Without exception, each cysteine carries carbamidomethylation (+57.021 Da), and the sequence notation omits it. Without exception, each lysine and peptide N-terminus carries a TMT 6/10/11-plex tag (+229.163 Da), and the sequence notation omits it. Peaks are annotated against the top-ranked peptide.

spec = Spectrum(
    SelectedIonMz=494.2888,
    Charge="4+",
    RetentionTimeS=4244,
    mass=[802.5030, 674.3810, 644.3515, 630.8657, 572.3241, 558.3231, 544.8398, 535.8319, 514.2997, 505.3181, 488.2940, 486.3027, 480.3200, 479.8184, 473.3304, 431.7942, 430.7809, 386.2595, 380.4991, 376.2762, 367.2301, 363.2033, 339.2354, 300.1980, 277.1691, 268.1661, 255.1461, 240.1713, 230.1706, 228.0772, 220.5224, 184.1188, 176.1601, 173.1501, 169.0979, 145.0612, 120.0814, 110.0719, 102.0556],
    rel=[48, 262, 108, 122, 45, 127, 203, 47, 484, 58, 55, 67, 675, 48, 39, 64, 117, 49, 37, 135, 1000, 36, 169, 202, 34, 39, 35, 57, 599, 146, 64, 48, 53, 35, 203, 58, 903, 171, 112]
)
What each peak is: 376.2762 (y1+), 505.3181 (y2+), 431.7942 (y3++), 480.3200 (y4++), 544.8398 (y5++), 630.8657 (y7++), 674.3810 (y8++), 367.2301 (b1+), 184.1188 (b1++), 514.2997 (b2+), 488.2940 (y2-NH3+), 535.8319 (y5-H2O++), 339.2354 (a1+), 486.3027 (a2+), 145.0612 (int SG), 102.0556 (imm(E)), 110.0719 (imm(H)), 120.0814 (imm(F)), 230.1706 (tag ion)
ID: HFISGDEPKEK
Conf.: very strong
PTMs: only the fixed ones; Chemical formula: C81[13C]12H147N18[15N]3O25; Precursor error: +3.6 ppm; Protein: 2',3'-cyclic-nucleotide 3'-phosphodiesterase (Cnp, P16330); Residues: 224-234; Observed mass: 1973.126 Da; Stretches of unproven order: G5-D6

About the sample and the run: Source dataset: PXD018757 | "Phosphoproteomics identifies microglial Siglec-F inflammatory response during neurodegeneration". The sample was obtained from Mus musculus. Experimental condition: method: TMT labelled, phosphopeptide enrichment, LC-MS/MS. Proteolysis was carried out with trypsin. Frag. method: HCD.